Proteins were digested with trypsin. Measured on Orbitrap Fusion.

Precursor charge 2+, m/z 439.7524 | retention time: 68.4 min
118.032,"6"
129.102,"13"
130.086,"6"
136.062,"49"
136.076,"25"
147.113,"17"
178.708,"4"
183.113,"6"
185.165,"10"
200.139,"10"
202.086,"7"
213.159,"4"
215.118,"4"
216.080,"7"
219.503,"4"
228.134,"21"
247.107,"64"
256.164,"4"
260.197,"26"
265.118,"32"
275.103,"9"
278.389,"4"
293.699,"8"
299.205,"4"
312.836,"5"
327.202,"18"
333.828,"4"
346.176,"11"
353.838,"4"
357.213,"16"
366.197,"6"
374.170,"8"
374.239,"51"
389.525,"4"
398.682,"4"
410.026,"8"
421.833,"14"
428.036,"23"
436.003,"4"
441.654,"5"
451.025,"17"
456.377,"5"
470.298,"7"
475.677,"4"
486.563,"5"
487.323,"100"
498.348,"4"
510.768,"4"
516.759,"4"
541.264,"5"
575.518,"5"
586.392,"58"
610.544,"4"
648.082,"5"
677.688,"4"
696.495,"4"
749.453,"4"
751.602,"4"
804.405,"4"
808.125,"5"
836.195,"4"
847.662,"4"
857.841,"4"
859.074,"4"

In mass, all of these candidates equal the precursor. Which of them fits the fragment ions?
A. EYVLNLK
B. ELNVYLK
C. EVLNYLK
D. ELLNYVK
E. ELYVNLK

Candidate A, EYVLNLK. Number of matched b and y ions: 7 for A, 3 for B, 3 for C, 2 for D and 4 for E.

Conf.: 0.99
Annotation:
| m/z | ion |
|---|---|
| 129.10 | y1-H2O+ |
| 130.09 | y1-NH3+ |
| 136.08 | immonium Y |
| 147.11 | y1+ |
| 185.17 | internal VL-CO |
| 200.14 | internal LN-CO |
| 213.16 | internal VL |
| 228.13 | internal LN |
| 260.20 | y2+ |
| 265.12 | a2+ |
| 275.10 | b2-H2O+ |
| 293.70 | y5++ |
| 327.20 | internal VLN |
| 357.21 | y3-NH3+ |
| 374.17 | b3-H2O+ |
| 374.24 | y3+ |
| 470.30 | y4-NH3+ |
| 487.32 | y4+ |
| 586.39 | y5+ |
| 749.45 | y6+ |